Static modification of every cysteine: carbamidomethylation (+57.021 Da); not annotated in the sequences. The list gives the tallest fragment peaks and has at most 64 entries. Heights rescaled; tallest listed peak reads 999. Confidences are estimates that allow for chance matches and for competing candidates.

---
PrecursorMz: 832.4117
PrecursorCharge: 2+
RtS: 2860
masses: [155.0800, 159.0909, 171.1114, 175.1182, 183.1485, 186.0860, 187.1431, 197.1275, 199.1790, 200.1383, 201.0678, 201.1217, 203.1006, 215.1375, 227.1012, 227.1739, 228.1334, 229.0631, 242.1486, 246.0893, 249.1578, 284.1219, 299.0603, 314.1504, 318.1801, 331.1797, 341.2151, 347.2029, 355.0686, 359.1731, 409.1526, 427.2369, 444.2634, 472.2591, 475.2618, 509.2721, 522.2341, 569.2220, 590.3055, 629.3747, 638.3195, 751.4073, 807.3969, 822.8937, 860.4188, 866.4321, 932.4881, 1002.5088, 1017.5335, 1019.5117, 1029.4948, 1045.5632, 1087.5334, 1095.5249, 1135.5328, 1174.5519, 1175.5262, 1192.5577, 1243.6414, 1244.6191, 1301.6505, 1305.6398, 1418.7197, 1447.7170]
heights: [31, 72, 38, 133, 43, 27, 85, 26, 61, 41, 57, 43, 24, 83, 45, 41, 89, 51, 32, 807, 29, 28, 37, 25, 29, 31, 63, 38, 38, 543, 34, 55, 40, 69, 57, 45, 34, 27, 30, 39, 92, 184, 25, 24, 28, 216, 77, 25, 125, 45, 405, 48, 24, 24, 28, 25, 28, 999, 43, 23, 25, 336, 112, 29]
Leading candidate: MNLIYYDLYQATR
Estimated probability: 0.99
Formula: C76H114N18O22S; Monoisotopic mass: 1662.8076 Da; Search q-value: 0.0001; Neutral mass: 1662.809 Da
Fragment annotation:
| m/z | ion |
|---|---|
| 1192.5577 | y9 |
| 246.0893 | b2 |
| 359.1731 | b3 |
| 1029.4948 | y8 |
| 1305.6398 | y10 |
| 866.4321 | y7 |
| 751.4073 | y6 |
| 175.1182 | y1 |
| 1418.7197 | y11 |
| 638.3195 | y5 |
| 228.1334 | internal-NL |
| 472.2591 | b4 |
| 341.2151 | internal-NLI |
| 199.1790 | internal-LI-28 |
| 475.2618 | y4 |
| 229.0631 | b2-17 |
| 200.1383 | internal-NL-28 |
| 227.1739 | internal-LI |
| 444.2634 | a4 |
| 347.2029 | y3 |
| 331.1797 | a3 |
| 1175.5262 | y9-17 |
| 1174.5519 | y9-18 |

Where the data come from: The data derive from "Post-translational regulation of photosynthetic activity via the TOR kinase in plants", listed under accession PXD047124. Sample from Nicotiana benthamiana. The enzyme used for digestion was trypsin. These are HCD spectra acquired on Q Exactive.